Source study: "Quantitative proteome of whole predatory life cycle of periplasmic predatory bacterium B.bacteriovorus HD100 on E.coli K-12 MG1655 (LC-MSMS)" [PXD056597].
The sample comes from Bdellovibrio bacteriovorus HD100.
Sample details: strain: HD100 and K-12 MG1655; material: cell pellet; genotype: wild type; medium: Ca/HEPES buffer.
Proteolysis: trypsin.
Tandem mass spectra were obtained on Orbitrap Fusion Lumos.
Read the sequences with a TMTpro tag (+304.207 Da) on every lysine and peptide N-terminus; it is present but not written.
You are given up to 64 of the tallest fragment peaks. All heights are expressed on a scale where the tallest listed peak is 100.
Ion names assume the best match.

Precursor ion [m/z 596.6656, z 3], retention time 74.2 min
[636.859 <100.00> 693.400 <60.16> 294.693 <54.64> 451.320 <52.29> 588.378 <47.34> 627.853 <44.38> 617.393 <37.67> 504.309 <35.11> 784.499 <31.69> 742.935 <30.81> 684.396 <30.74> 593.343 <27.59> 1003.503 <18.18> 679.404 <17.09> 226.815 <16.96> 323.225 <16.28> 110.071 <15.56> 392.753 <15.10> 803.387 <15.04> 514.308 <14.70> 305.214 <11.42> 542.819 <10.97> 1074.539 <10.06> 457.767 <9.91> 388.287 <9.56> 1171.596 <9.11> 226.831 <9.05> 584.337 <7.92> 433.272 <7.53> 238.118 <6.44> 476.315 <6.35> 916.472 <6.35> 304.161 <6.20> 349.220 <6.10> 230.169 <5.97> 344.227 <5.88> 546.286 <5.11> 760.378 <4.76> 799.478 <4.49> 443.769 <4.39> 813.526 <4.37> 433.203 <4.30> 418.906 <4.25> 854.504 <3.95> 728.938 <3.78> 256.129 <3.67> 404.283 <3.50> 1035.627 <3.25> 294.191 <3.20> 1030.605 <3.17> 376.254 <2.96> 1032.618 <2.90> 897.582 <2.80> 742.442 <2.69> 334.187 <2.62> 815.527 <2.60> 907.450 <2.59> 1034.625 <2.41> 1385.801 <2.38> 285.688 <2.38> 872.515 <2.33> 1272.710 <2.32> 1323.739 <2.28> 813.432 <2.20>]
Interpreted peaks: 304.161: y2 | 305.214: tag ion | 376.254: b1 | 433.203: y3 | 433.272: b2 | 476.315: a3 | 504.309: b3 | 546.286: y4 | 617.393: b4 | 803.387: y6 | 854.504: b7-H2O | 872.515: b7 | 916.472: y7 | 1003.503: y8 | 1074.539: y9 | 1171.596: y10
Rank 1: AGALPASLEQLEER
Certainty: 99%
PTMs: only the fixed ones
Explained intensity: 20%
Cleavages seen: 11 of 13
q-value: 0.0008
From protein: Protein translocase subunit SecD (secD, Q6MKZ2)
Species: Bdellovibrio bacteriovorus